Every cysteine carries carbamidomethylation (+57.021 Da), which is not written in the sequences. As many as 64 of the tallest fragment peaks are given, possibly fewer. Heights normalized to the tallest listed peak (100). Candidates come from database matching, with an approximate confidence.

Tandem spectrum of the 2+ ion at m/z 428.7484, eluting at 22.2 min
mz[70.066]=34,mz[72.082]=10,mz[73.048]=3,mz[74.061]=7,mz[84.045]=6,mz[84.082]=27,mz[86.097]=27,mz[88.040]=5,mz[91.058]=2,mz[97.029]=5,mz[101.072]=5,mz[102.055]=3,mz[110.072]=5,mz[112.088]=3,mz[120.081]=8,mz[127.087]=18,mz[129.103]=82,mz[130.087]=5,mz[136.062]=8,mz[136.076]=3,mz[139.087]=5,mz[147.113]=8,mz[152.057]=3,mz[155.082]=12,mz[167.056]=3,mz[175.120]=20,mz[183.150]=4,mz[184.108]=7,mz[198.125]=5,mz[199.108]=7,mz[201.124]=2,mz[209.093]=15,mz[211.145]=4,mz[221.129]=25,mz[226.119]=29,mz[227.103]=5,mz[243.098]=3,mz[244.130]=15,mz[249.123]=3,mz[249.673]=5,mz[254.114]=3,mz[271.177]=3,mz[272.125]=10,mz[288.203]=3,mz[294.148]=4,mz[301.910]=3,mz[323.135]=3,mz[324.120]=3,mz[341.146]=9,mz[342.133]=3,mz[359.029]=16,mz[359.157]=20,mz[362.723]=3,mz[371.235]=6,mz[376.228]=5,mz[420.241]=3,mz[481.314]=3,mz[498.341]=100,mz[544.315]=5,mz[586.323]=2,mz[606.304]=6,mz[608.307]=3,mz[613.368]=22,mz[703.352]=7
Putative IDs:
  DKDPILR | 0.98
Chemical formula: C37H65N11O12 | Calculated monoisotopic mass: 855.4814 Da | Mass error: +1.0 ppm | Bond coverage: 5 of 6 | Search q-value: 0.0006 | From protein: 26S proteasome non-ATPase regulatory subunit 1 (PSMD1, Q99460) | Protein positions: 573-579
Peak assignments: imm(P) = 70.066, imm(K-NH3) = 84.082, imm(L/I) = 86.097, a1 = 88.040, imm(R-NH3) = 112.088, y1 = 175.120, internal PI-CO = 183.150, internal PI = 211.145, b2-H2O = 226.119, b2-NH3 = 227.103, b2 = 244.130, y4++ = 249.673, y2-NH3 = 271.177, y2 = 288.203, b3-H2O = 341.146, b3-NH3 = 342.133, b3 = 359.157, y6-NH3++ = 362.723, y6++ = 371.235, y4-NH3 = 481.314, y4 = 498.341, y5 = 613.368

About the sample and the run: The sample was obtained from Homo sapiens. Urea denaturation and sonication, DTT reduction, iodoacetamide alkylation, LysC/trypsin overnight digestion, C18 StageTip cleanup; label-free LC-MS/MS on Orbitrap instruments. Recorded for this sample: treatment: vehicle (DMSO); time: 7 h; method: label-free. The proteins had been digested by trypsin. Frag. method: HCD.